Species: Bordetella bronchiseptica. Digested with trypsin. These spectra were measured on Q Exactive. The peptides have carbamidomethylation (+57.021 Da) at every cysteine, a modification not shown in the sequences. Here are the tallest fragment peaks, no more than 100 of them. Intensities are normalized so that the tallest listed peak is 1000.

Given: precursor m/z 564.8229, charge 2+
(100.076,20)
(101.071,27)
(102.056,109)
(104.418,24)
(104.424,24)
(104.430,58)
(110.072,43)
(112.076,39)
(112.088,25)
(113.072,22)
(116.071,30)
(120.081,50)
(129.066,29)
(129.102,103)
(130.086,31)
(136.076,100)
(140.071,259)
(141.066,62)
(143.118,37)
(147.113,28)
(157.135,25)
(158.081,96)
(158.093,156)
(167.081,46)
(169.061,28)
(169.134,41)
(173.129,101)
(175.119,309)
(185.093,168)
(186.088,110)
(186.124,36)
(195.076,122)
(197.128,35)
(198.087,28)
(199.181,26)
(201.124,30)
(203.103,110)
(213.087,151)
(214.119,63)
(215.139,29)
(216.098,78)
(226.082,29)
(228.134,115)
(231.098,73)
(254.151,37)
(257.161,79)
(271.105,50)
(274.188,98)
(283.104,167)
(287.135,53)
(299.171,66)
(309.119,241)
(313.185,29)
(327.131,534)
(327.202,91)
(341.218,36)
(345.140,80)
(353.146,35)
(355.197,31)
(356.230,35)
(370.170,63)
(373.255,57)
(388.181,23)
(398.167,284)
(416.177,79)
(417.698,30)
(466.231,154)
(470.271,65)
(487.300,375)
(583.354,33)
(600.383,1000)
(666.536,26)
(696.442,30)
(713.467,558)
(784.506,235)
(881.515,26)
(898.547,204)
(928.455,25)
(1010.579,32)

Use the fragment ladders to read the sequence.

A neutral mass of 1127.631 Da follows from the precursor at m/z 564.8229 with charge 2+.

y series from the C-terminal end, starting value H2O + H+ (19.018):
y1 175.119: +156.101 = R
y2 274.188: +99.069 = V
y3 373.255: +99.067 = V
y4 487.300: +114.045 = N
y5 600.383: +113.083 = L/I
y6 713.467: +113.084 = L/I
y7 784.506: +71.039 = A
y8 898.547: +114.041 = N
From the final y ion to the full peptide (MH+): 230.09 = a gap that fits E + T, or M + V (order open)

Reading the b ions from the N-terminus, with a proton (1.007) as the start:
b2 231.098: +230.091 = a gap that fits E + T, or M + V (order open)
b3 345.140: +114.042 = N
b4 416.177: +71.037 = A

Combined: <gap 230.091>NALLNVVR. These steps give only the mass of each gap. Read L as L or I.

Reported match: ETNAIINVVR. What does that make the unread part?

230.091 Da is ET, whose residues add up to 230.090.
Its calculated mass is 1127.630 Da, and the precursor gives 1127.631.

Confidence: 99%
Assigned peaks: 600.38 [y5+], 713.47 [y6+], 327.13 [b3-H2O+], 487.30 [y4+], 175.12 [y1+], 398.17 [b4-H2O+], 784.51 [y7+], 898.55 [y8+], 158.09 [y1-NH3+], 213.09 [b2-H2O+], 228.13 [int. IN], 203.10 [a2+], 186.09 [int. NA], 102.06 [a1+], 274.19 [y2+], 327.20 [int. INV], 345.14 [b3+], 416.18 [b4+], 257.16 [y2-NH3+], 216.10 [int. TN], 231.10 [b2+], 299.17 [int. NAI], 470.27 [y4-NH3+], 214.12 [int. NV], 373.26 [y3+], 287.14 [int. TNA], 186.12 [int. NV-CO], 341.22 [int. IIN], 356.23 [y3-NH3+], 583.35 [y5-NH3+], 696.44 [y6-NH3+], 313.19 [int. NVV], 198.09 [int. TN-H2O], 881.52 [y8-NH3+], 112.09 [imm(R-NH3)], 388.18 [a4+]